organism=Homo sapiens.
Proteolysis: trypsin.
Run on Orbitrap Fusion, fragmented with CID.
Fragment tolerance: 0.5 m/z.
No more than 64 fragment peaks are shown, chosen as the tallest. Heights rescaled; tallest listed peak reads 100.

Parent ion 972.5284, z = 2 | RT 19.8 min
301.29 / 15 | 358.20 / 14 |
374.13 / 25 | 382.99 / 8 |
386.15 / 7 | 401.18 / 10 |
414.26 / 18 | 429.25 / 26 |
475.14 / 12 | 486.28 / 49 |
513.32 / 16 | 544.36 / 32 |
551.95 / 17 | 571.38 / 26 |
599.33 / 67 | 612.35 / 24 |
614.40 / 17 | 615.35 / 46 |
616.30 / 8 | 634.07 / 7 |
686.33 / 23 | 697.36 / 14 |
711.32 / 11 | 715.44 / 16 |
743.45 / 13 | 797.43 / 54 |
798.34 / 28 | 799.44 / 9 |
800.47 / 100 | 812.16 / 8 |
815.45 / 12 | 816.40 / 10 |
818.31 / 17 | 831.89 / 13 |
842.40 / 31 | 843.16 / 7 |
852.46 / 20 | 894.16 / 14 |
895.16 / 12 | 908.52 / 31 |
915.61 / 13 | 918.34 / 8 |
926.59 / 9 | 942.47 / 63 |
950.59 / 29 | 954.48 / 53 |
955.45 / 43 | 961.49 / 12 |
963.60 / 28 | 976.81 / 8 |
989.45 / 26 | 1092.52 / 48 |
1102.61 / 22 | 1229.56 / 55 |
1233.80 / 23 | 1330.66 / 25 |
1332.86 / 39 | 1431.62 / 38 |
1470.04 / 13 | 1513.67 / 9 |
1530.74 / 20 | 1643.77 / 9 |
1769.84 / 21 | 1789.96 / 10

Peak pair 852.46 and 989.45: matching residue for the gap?
The step is 136.99; histidine (H) has residue mass 137.06 and matches it.

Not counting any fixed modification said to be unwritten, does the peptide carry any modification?
Yes, specifically a TMT 6/10/11-plex tag on the N-terminus.

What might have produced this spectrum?
[TMT6plex]-ALVTTHHLMVHGNER (confidence 99%)

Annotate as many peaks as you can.
b1: 301.29
a2: 386.15
y3-17: 401.18
b2: 414.26
y4: 475.14
b3: 513.32
b8^2: 551.95
y5: 612.35
b4: 614.40
y10^2: 615.35
b5-18: 697.36
y6: 711.32
b5: 715.44
y7: 842.40
b6: 852.46
y8: 955.45
precursor-18^2: 963.60
b7: 989.45
y9: 1092.52
b8: 1102.61
y10: 1229.56
b9: 1233.80
y11: 1330.66
b10: 1332.86
y12: 1431.62
y13-17: 1513.67
y13: 1530.74
y14: 1643.77
b14: 1769.84

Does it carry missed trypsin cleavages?
No missed sites.